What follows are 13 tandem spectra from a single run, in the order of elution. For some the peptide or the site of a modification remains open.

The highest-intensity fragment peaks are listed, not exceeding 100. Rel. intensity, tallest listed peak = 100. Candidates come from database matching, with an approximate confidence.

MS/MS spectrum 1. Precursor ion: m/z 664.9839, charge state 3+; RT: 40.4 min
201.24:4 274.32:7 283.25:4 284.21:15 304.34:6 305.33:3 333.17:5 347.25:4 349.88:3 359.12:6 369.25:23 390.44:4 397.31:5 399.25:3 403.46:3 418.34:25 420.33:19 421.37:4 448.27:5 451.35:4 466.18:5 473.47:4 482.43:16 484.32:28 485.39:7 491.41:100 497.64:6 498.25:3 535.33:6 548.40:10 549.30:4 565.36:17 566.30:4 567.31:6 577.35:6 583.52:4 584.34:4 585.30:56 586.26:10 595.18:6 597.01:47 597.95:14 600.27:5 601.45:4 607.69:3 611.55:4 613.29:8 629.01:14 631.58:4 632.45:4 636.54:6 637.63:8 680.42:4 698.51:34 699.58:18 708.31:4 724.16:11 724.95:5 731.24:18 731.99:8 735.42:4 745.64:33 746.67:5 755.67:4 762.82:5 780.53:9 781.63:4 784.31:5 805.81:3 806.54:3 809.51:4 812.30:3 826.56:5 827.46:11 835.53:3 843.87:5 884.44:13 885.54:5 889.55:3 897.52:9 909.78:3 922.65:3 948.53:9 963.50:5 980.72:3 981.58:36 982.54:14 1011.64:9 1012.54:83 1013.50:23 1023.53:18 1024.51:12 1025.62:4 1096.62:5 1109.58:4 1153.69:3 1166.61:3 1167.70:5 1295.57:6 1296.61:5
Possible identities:
1. [iTRAQ8plex]-IM[Oxidation]TC[Carbamidomethyl]ADPGEITN[Deamidated]GHR [98%]
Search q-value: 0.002
Protein: Seizure 6-like protein 2 (Sez6l2, A6I9J3)
Observed mass: 1991.930 Da
Order not fixed by the main ion series: T3-C4, G13-R15
Fragment ions: y3 (369.25), a1 (390.44), b1 (418.34), y9-H2O++ (482.43), y4 (484.32), y4 iso1 (485.39), y9++ (491.41), b2 (565.36), b2 iso1 (566.30), y5-H2O (567.31), y5 (585.30), y5 iso1 (586.26), y6-H2O (680.42), y6 (698.51), y6 iso1 (699.58), b4 (826.56), y7 (827.46), y8 (884.44), y8 iso1 (885.54), b5 (897.52), y9 (981.58), y9 iso1 (982.54), b6 (1012.54), b6 iso1 (1013.50), y10 (1096.62), b7 (1109.58), b8 (1166.61), y11 (1167.70), b9 (1295.57), b9 iso1 (1296.61)

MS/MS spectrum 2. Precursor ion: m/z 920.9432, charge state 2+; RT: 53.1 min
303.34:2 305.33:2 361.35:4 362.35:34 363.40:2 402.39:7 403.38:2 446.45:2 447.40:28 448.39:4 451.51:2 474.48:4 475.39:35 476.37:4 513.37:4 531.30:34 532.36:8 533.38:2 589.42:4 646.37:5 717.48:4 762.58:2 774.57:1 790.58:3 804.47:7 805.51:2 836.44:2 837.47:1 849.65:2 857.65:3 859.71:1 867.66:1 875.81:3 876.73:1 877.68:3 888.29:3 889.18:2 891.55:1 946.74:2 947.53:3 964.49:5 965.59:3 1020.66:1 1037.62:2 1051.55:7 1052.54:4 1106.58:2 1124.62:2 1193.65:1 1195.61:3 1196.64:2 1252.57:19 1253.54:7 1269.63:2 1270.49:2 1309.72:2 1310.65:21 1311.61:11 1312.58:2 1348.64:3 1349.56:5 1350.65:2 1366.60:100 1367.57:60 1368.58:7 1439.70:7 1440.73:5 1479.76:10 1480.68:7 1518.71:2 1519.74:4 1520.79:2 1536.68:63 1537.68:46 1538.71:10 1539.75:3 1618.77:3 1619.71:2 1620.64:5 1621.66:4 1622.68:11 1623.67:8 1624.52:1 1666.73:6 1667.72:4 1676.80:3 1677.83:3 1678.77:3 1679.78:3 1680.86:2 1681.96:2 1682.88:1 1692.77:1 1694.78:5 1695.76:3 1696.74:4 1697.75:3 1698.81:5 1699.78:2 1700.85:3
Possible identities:
1. [iTRAQ8plex]-GLPW[Dioxidation]SC[Carbamidomethyl]SADEVQR [90%]
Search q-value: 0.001
Observed mass: 1839.872 Da
Order not fixed by the main ion series: none
Fragment ions: y2 (303.34), b1 (362.35), b1 iso1 (363.40), y3 (402.39), y3 iso1 (403.38), a2 (447.40), b2 (475.39), b2 iso1 (476.37), y4-H2O (513.37), y4 (531.30), y4 iso1 (532.36), y5 (646.37), y6 (717.48), b4 (790.58), y7 (804.47), y7 iso1 (805.51), b5 (877.68), y8-NH3 (947.53), y8 (964.49), y8 iso1 (965.59), b6 (1037.62), y9 (1051.55), y9 iso1 (1052.54), b7-H2O (1106.58), b7 (1124.62), b8 (1195.61), b8 iso1 (1196.64), y10-NH3 (1252.57), y10-NH3 iso1 (1253.54), y10 (1269.63), y10 iso1 (1270.49), b9 (1310.65), b9 iso1 (1311.61), y11-H2O (1348.64), y11-NH3 (1349.56), y11-NH3 iso1 (1350.65), y11 (1366.60), y11 iso1 (1367.57), b10 (1439.70), b10 iso1 (1440.73), y12 (1479.76), y12 iso1 (1480.68), b12 (1666.73), b12 iso1 (1667.72)

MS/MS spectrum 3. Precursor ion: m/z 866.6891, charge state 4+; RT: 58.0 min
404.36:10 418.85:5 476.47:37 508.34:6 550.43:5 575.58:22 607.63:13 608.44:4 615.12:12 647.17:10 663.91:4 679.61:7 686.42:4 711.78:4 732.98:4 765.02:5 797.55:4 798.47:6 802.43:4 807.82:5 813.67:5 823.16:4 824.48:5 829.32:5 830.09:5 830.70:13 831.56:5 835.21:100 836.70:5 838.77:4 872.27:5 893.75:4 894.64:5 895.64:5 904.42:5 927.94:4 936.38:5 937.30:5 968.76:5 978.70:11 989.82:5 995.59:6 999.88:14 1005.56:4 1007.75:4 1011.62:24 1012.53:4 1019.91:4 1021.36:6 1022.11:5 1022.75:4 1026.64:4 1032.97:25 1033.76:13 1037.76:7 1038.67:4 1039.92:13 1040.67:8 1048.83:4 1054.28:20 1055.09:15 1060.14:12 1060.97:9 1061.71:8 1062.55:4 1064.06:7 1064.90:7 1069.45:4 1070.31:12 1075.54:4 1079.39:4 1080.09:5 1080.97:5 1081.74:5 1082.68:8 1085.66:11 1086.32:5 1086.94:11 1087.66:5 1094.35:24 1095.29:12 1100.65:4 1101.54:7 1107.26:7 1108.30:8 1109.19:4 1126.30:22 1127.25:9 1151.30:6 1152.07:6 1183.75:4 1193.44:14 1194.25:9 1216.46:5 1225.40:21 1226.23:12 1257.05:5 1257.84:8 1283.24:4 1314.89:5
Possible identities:
1. [iTRAQ8plex]-VK[iTRAQ8plex]DMDLW[Dioxidation]EQQEEERITTM[Oxidation]QLER [45%]
2. [iTRAQ8plex]-VK[iTRAQ8plex]DM[Dioxidation]DLWEQQEEERITTM[Oxidation]QLER [40%]
3. other [15%]
Protein: Eukaryotic translation initiation factor 3 subunit A (Eif3a, Q1JU68)
Observed mass: 3462.727 Da
Fragment ions, assuming the first: b1 (404.36), b3++ (476.47), y10++ or b6-H2O++ (647.17), b2 (836.70), b20+++ (1054.28), b4 (1082.68), b12++ (1086.94)

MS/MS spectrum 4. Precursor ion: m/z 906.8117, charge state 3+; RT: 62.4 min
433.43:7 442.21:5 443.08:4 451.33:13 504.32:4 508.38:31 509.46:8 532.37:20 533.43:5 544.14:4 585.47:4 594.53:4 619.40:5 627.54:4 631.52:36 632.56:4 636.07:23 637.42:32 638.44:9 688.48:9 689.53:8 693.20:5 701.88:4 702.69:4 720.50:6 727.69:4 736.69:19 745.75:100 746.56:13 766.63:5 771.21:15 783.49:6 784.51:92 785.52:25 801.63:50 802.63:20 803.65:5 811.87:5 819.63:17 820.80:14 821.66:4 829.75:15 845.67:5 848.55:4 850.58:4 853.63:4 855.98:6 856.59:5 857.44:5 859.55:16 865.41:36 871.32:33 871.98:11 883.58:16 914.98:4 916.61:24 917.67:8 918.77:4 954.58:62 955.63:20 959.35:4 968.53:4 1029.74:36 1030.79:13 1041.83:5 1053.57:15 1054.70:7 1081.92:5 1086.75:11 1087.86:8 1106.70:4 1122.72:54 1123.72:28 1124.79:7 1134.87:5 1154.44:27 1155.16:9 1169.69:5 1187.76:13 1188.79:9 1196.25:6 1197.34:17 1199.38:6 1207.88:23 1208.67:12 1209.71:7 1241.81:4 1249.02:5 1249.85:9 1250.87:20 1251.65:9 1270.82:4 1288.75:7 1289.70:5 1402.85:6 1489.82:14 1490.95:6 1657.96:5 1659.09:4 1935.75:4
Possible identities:
1. [iTRAQ8plex]-GAVVGIDLGTTNSC[Carbamidomethyl]VAVM[Dioxidation]EGK[iTRAQ8plex] [80%]
2. other [20%]
Observed mass: 2717.413 Da
Fragment ions: y1 (451.33), a3 (504.32), y2 (508.38), y2 iso1 (509.46), b3 (532.37), b3 iso1 (533.43), b10-H2O++ (585.47), b10++ (594.53), y3-H2O (619.40), b4 (631.52), b4 iso1 (632.56), b11-H2O++ (636.07), y3 (637.42), y3 iso1 (638.44), b5 (688.48), b12++ (701.88), b13-H2O++ (736.69), b13++ (745.75), y11++ (766.63), b6 (801.63), b6 iso1 (802.63), y13++ (845.67), b7 (916.61), b7 iso1 (917.67), b8 (1029.74), b8 iso1 (1030.79), b18++ (1041.83), b9 (1086.75), b9 iso1 (1087.86), b10-H2O (1169.69), b10 (1187.76), b10 iso1 (1188.79), b11-H2O (1270.82), b11 (1288.75), b11 iso1 (1289.70), b12 (1402.85), b13 (1489.82), b13 iso1 (1490.95)

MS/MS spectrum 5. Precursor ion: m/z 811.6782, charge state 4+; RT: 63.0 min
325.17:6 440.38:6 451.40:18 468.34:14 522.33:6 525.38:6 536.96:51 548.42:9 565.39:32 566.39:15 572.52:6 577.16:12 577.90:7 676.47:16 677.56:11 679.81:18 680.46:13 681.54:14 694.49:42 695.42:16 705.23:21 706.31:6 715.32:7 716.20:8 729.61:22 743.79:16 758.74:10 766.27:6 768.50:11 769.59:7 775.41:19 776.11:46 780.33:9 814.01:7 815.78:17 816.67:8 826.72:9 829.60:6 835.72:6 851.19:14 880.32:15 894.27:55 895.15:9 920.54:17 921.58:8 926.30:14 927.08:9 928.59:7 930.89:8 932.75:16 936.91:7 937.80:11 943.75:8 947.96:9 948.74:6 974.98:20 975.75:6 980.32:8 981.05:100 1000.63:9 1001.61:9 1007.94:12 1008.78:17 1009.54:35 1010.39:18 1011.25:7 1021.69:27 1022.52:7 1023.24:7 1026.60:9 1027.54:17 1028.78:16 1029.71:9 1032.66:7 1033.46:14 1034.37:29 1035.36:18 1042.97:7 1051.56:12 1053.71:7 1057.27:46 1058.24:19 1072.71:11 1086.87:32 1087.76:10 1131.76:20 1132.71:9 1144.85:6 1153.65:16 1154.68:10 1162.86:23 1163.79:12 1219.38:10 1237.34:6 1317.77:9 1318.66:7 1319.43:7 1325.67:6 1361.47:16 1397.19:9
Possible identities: not identified
Observed mass: 3242.684 Da

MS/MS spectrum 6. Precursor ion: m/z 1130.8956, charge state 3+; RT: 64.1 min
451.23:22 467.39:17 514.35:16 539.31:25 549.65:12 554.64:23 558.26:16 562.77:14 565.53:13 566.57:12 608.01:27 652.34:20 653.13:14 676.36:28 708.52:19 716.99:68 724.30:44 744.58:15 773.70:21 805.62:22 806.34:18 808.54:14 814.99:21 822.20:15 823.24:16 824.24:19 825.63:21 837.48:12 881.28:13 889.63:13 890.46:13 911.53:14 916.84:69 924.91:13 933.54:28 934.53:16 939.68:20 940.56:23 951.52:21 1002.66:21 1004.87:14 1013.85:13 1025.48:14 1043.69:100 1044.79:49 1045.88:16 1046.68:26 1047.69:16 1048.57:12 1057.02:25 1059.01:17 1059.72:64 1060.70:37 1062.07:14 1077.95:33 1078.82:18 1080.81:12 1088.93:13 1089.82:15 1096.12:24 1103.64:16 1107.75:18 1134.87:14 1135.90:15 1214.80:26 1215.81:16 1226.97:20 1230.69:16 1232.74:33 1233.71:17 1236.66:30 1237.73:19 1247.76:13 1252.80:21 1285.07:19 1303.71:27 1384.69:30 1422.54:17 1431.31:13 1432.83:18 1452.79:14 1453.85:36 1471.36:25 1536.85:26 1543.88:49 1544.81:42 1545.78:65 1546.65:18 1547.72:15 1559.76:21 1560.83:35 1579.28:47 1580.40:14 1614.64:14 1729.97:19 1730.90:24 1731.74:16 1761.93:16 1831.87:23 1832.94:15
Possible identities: unknown
Observed mass: 3389.665 Da

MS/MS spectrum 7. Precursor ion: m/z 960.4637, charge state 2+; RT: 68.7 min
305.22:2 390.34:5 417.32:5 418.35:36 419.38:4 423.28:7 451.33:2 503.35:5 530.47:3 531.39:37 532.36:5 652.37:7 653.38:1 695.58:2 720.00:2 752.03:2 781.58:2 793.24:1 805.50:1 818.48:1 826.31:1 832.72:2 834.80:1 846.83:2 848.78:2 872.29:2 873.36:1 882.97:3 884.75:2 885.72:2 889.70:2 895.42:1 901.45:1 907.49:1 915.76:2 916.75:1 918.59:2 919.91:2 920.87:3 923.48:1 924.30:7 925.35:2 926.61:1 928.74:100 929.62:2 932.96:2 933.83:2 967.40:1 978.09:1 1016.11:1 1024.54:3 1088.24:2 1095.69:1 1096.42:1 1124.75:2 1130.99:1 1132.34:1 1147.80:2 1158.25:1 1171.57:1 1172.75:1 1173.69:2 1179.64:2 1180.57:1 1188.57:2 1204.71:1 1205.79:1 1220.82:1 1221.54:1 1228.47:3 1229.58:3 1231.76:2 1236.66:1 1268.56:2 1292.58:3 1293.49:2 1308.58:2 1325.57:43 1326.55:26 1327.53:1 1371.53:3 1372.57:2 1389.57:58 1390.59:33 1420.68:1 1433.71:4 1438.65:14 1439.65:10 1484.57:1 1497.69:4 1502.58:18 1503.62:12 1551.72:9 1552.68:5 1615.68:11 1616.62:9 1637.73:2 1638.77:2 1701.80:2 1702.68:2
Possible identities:
1. [iTRAQ8plex]-IIPGFM[Oxidation]C[Carbamidomethyl]Q[Deamidated]GGDFTR [95%]
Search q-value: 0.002
Observed mass: 1918.913 Da
Order not fixed by the main ion series: G4-Q8, G10-D11, F12-R14
Fragment ions: a1 (390.34), b1 (418.35), b1 iso1 (419.38), y3 (423.28), a2 (503.35), b2 (531.39), b2 iso1 (532.36), y6 (652.37), y6 iso1 (653.38), y13++ (752.03), y8-NH3 (924.30), y8-NH3 iso1 (925.35), b8 (1268.56), y11 (1292.58), y11 iso1 (1293.49), b9 (1325.57), b9 iso1 (1326.55), y12-H2O (1371.53), y12 (1389.57), y12 iso1 (1390.59), b11 (1497.69), y13 (1502.58), y13 iso1 (1503.62)

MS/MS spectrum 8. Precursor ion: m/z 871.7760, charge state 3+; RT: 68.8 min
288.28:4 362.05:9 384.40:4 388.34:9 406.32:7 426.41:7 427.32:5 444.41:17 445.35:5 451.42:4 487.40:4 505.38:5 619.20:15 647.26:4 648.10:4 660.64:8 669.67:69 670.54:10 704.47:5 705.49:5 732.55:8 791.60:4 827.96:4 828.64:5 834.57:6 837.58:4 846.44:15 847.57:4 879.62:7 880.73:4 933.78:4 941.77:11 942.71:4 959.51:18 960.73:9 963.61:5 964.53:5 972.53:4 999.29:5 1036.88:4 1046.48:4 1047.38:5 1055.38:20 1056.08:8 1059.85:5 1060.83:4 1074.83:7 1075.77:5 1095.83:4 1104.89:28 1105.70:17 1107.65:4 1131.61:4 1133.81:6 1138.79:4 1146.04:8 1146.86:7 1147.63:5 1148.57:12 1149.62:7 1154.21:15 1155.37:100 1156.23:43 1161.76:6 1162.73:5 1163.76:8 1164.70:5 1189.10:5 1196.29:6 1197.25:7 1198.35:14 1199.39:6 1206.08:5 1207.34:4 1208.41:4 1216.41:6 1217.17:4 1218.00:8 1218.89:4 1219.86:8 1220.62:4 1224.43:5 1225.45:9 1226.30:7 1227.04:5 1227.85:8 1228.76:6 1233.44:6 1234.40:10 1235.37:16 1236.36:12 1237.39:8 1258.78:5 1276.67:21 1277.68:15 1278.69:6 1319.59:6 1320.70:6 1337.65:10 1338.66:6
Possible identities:
1. [iTRAQ8plex]-TVNLNLW[Oxidation]DTAGQEEYDRLR [75%]
2. other [25%]
Observed mass: 2612.306 Da
Fragment ions: y2 (288.28), b1 (406.32), y3 (444.41), y3 iso1 (445.35), b2 (505.38), b3 or y10++ (619.20), y11++ (669.67), b4 (732.55), y13++ (827.96), b5 (846.44), b5 iso1 (847.57), y15++ (941.77), b6 (959.51), y17++ (1055.38), y18++ (1104.89), y9-NH3 (1148.57), y9-NH3 iso1 (1149.62), b17-NH3++ (1155.37), b8 (1276.67), b8 iso1 (1277.68), y11 (1337.65), y11 iso1 (1338.66)

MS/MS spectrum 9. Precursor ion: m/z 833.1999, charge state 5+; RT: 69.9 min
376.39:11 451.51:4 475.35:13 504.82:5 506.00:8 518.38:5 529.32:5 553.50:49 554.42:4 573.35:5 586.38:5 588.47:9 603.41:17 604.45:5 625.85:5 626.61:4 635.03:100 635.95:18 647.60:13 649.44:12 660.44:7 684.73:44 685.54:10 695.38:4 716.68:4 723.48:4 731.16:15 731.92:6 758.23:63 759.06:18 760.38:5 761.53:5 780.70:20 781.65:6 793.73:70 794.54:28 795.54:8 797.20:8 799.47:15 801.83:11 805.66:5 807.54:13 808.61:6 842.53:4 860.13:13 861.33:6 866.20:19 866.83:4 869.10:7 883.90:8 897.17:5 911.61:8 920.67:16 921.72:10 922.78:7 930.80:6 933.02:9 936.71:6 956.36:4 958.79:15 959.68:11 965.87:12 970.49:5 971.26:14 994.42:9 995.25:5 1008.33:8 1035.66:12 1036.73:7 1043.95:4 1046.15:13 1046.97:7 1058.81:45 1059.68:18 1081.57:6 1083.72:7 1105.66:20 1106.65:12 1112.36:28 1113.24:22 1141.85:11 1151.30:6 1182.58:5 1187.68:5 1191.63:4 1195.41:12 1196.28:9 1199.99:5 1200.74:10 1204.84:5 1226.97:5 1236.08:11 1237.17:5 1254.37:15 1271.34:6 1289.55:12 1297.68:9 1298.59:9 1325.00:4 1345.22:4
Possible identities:
1. [iTRAQ8plex]-AVQGM[Oxidation]LDFDYVC[Carbamidomethyl]SRDEPSVAAM[Dioxidation]VYPFTGDHK[iTRAQ8plex] [80%]
2. other [20%]
Observed mass: 4160.963 Da
Fragment ions: b1 (376.39), y1 (451.51), b2 (475.35), y7++ (553.50), b3-NH3 (586.38), y2 (588.47), b3 (603.41), b3 iso1 (604.45), y8++ (635.03), b4 (660.44), y9++ (684.73), y4 (760.38), b5 (807.54), b5 iso1 (808.61), b6 (920.67), b6 iso1 (921.72), y23+++ (994.42), b7 (1035.66), b7 iso1 (1036.73), y7 (1105.66), y7 iso1 (1106.65), b8 (1182.58), b9 (1297.68), b9 iso1 (1298.59)

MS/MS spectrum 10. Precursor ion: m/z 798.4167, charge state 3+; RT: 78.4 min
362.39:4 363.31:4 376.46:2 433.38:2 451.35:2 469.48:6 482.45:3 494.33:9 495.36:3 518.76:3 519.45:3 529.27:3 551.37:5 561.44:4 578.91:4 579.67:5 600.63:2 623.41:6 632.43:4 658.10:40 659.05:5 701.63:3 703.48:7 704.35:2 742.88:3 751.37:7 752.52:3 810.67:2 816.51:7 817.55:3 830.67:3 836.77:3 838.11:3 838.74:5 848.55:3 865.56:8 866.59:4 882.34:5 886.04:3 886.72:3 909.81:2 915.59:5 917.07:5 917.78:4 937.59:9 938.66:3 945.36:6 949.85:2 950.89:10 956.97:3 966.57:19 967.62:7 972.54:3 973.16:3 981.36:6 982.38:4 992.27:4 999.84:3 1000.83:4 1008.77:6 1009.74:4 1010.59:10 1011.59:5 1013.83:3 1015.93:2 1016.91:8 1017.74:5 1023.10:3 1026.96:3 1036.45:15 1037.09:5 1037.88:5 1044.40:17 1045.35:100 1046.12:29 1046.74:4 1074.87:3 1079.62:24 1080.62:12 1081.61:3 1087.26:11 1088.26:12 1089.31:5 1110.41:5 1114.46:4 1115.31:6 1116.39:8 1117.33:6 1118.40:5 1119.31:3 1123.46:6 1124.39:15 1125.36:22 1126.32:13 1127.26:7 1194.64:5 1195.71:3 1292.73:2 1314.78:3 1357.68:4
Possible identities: no confident match
Observed mass: 2392.228 Da

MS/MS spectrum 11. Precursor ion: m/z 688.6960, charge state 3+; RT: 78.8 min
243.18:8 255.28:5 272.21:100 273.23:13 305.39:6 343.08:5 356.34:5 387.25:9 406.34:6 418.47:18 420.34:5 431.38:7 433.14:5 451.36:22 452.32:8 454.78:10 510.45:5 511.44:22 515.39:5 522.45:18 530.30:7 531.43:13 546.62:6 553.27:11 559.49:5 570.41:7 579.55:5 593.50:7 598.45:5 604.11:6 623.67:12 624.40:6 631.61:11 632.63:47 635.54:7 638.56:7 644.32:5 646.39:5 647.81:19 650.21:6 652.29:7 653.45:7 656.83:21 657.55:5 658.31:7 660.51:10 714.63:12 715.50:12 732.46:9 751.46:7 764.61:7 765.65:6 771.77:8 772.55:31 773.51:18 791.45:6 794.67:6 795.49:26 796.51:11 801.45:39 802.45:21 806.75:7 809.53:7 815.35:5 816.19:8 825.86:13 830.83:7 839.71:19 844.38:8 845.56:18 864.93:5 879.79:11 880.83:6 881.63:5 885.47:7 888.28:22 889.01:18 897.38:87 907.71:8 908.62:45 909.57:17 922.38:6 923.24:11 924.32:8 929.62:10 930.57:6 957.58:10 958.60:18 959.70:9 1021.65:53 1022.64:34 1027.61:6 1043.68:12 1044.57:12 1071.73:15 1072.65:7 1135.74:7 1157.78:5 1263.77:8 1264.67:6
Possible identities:
1. [iTRAQ8plex]-TM[Oxidation]LELINQLD[Dehydrated]GFDPR [80%]
2. [iTRAQ8plex]-TM[Oxidation]LELINQLDGFD[Dehydrated]PR [5%]
3. other [15%]
Protein: 26S proteasome regulatory subunit 7 (Psmc2, Q63347)
Observed mass: 2063.066 Da
Fragment ions, assuming the first: y2 (272.21), y3 (387.25), b1 (406.34), y9++ (522.45), b2 (553.27), b8++ (632.63), y11++ (635.54), b4 (795.49), b4 iso1 (796.51), y7 (801.45), y7 iso1 (802.45), b12++ (839.71), b13++ (897.38), b5 (908.62), b5 iso1 (909.57), y8 (929.62), y8 iso1 (930.57), b6 (1021.65), b6 iso1 (1022.64), y9 (1043.68), b7 (1135.74), b8 (1263.77), b8 iso1 (1264.67)

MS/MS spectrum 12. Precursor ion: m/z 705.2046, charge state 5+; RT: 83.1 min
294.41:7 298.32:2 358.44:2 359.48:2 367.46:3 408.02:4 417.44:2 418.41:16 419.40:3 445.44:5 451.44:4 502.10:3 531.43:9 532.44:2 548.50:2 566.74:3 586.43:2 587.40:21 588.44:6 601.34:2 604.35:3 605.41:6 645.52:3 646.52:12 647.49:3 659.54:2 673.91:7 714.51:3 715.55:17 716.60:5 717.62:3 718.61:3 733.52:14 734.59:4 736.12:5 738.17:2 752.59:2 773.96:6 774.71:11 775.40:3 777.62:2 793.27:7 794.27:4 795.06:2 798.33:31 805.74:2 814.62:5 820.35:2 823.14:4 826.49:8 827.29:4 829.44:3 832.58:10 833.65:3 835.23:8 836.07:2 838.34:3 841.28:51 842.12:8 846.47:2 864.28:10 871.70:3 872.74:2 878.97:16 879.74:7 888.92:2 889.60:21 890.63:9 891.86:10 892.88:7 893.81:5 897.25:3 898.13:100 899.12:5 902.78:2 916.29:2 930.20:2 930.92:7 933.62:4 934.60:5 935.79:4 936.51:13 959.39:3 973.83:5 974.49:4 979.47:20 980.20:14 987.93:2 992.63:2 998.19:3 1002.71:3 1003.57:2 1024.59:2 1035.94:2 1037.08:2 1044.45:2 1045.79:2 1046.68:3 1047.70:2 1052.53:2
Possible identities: none found
Observed mass: 3520.987 Da

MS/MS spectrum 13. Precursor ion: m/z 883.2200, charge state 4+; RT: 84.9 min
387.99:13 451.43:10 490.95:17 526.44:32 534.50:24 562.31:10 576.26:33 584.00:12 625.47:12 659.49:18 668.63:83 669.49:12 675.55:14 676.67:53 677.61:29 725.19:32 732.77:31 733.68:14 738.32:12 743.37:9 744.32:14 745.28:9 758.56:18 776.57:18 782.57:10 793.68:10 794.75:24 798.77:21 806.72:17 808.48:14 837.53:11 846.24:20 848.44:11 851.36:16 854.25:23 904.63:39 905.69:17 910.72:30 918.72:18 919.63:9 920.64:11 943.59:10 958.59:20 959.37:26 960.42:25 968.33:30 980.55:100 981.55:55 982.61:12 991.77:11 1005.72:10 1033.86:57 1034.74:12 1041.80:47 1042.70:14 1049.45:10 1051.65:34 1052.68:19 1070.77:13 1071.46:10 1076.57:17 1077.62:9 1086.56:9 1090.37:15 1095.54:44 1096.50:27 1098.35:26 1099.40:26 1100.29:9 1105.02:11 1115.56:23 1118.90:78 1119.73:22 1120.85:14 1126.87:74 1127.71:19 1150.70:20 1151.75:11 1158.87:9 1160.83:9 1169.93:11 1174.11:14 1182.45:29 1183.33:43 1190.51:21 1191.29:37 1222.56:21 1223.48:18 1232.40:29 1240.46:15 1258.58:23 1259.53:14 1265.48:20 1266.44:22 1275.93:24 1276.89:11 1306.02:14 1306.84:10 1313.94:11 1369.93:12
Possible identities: no confident match
Observed mass: 3528.851 Da

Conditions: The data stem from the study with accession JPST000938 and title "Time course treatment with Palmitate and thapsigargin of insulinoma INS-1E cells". Sampled organism(s): Rattus rattus. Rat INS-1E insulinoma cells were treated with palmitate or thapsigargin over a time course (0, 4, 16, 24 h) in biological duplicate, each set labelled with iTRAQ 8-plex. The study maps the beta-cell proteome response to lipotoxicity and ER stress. Sample details: material: INS-1E insulinoma cells; strain: INS-1E. The digestion used trypsin. Spectra were recorded on LTQ Orbitrap Velos using CID fragmentation. Fragment masses are of low resolution, good to about 0.5 m/z.